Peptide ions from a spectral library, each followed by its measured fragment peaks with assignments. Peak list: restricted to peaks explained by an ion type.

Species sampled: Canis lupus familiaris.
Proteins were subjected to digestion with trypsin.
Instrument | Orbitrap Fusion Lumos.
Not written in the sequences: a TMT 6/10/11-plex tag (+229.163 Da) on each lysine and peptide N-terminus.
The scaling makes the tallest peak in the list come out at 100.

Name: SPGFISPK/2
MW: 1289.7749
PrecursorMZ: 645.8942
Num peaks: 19
120.080 4 imm. F
155.081 9 internal PG
230.170 100 intact tag
289.207 29 a1
302.150 13 internal PGF
317.202 65 b1
376.276 32 y1
471.276 7 b3
473.329 88 y2
560.362 62 y3
590.348 14 a4
618.345 37 b4
636.891 6 precursor-H2O 2+
673.447 15 y4
703.435 10 a5
731.429 24 b5
818.464 21 b6
877.538 14 y6
974.588 75 y7
Estimated confidence: 99%